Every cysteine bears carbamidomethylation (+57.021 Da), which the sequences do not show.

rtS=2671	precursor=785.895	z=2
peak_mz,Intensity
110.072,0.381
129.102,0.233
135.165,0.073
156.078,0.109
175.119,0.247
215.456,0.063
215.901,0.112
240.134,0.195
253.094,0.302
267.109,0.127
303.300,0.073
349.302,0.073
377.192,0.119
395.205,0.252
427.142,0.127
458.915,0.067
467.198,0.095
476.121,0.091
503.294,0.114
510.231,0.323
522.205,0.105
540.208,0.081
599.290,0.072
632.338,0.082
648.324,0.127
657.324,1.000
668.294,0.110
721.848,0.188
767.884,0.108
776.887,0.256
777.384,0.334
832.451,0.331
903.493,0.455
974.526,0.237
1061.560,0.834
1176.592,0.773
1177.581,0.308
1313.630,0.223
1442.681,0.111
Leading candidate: KEHDSAASLEQSLR (almost certain, 99%)
Modified residues: none
Formula: C64H107N21O25
Monoisotopic mass: 1569.7747 Da
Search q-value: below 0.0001
Observed mass: 1569.775 Da
Residues the ladder does not order: S8-L9, Q11-L13
Ions assigned: 110.072 = immonium H; 175.119 = y(1); 240.134 = b(2)-H2O; 253.094 = int. HD; 267.109 = int. EH; 377.192 = b(3)-H2O; 395.205 = b(3); 503.294 = y(4); 510.231 = b(4); 632.338 = y(5); 648.324 = y(12)-H2O^2; 657.324 = y(12)^2; 668.294 = b(6); 721.848 = y(13)^2; 776.887 = parent-H2O^2; 777.384 = parent-NH3^2; 832.451 = y(7); 903.493 = y(8); 974.526 = y(9); 1061.560 = y(10); 1176.592 = y(11); 1313.630 = y(12); 1442.681 = y(13)

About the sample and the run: Proteolytic enzyme: trypsin. These are HCD spectra.